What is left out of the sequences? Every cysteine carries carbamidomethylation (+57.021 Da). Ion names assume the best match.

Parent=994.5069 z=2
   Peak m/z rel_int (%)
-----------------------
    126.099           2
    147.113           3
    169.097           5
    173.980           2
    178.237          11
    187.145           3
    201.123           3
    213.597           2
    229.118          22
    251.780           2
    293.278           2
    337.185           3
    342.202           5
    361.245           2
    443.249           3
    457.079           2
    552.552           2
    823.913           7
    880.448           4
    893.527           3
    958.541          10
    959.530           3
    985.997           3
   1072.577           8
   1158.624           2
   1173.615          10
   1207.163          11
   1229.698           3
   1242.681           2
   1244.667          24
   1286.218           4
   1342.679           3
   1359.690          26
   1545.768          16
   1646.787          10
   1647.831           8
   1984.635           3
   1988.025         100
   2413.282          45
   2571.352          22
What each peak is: 147.113 = y1+; 201.123 = a2+; 229.118 = b2+; 342.202 = b3+; 361.245 = y3+; 443.249 = b4+; 823.913 = y14++; 880.448 = y15++; 958.541 = y8+; 985.997 = precursor-NH3++; 1072.577 = y9+; 1173.615 = y10+; 1244.667 = y11+; 1342.679 = y12-NH3+; 1359.690 = y12+; 1545.768 = y13+
Rank 1: VELTWDATNPNRTETIK (confident)
Modifications: none | Molecular formula: C86H138N24O30 | Calculated mass: 1987.0011 Da | Error: -0.9 ppm | Intensity explained: 37% | Bond coverage: 10 of 16 | Observed mass: 1986.999 Da

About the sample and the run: Organisms in this study: Spodoptera frugiperda and Trichoplusia ni. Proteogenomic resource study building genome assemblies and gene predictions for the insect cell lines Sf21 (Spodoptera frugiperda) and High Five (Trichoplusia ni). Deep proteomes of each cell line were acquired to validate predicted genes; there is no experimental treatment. Experimental condition: strain: High Five; material: cells; extract: tryptic peptides, high pH reversed-phase prefractionated; method: MaxQuant Andromeda peak list, HCD FTMS. Digestion: trypsin. Processing: isotope clusters collapsed and converted to charge 1; other peaks left as measured.